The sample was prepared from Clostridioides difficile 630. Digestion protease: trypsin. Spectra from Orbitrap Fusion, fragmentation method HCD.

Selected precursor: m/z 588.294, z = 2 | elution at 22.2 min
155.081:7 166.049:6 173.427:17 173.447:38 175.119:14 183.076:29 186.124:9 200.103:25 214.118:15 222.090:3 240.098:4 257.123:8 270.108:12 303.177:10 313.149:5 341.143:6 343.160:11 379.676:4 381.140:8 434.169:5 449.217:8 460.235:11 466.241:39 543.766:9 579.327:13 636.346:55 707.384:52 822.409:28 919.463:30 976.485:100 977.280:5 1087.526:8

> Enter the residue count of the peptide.
Number of residues: 12.

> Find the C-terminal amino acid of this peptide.
Arginine, R.

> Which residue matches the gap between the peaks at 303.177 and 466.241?
Observed 163.064, residue mass 163.063, matched to tyrosine (Y).

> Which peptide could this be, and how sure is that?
{"AQGPDAGIYGAR": 0.99}

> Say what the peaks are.
mz,ion
155.081,GP internal
175.119,y1
183.076,b2-NH3
200.103,b2
240.098,b3-NH3
257.123,b3
270.108,GPD internal
303.177,y3
341.143,GPDA internal
449.217,y4-NH3
460.235,y9++
466.241,y4
543.766,y11-H2O++
579.327,y5
636.346,y6
707.384,y7
822.409,y8
919.463,y9
976.485,y10
1087.526,y11-NH3

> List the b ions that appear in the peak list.
b2 and b3.

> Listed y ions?
y1, y3, y4, y5, y6, y7, y8, y9 and y10.

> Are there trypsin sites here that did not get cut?
None.

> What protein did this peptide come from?
Nicotinate phosphoribosyltransferase (CD630_35430, Q181E1), residues 159 to 170.